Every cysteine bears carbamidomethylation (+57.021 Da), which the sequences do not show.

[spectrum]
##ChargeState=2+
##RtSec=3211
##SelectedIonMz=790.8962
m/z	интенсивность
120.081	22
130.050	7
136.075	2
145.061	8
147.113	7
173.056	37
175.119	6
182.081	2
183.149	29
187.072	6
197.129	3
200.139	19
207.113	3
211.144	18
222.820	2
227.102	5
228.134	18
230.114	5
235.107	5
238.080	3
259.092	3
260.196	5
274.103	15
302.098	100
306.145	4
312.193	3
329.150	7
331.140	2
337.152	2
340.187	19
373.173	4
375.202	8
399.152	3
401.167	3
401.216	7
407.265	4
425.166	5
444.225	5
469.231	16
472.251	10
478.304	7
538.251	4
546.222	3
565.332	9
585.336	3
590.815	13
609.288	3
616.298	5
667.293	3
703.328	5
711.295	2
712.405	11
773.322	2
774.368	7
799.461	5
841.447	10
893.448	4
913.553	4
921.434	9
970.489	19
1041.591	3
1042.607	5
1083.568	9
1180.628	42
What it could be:
1. DGEVPLEEFSAFIK - high, 99%
Elemental formula: C73H109N15O24; Monoisotopic mass: 1579.7770 Da; Mass error: +0.5 ppm; Intensity explained: 71%; Cleavages seen: 12 of 13; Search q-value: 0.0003; Measured neutral mass: 1579.778 Da; Residues whose order the peaks leave open: D1-G2
Ion assignments: 302.098 [b(3)], 1180.628 [y(10)], 173.056 [b(2)], 183.149 [PL-CO internal], 120.081 [immonium F], 340.187 [PLE internal], 970.489 [y(8)], 211.144 [PL internal], 469.231 [PLEE internal], 274.103 [a(3)], 590.815 [y(10)(2+)], 712.405 [y(6)], 841.447 [y(7)], 1083.568 [y(9)], 565.332 [y(5)], 145.061 [a(2)], 147.113 [y(1)], 478.304 [y(4)], 187.072 [GE internal], 235.107 [FS internal], 616.298 [PLEEF internal], 260.196 [y(2)], 703.328 [PLEEFS internal], 407.265 [y(3)], 373.173 [a(4)], 306.145 [FSA internal], 259.092 [EE internal], 401.167 [b(4)], 207.113 [FS-CO internal], 197.129 [VP internal]

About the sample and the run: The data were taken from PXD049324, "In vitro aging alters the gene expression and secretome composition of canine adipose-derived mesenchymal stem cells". The sample was taken from Canis lupus familiaris. Sample details: strain: adipose-derived mesenchymal stem cells; material: secretome (conditioned culture medium); health: healthy donor; medium: serum-free DMEM low glucose, 48 h; extract: TCA/deoxycholate protein precipitation, trypsin digest. Proteolysis: trypsin. The mass spectrometer was Q Exactive Plus.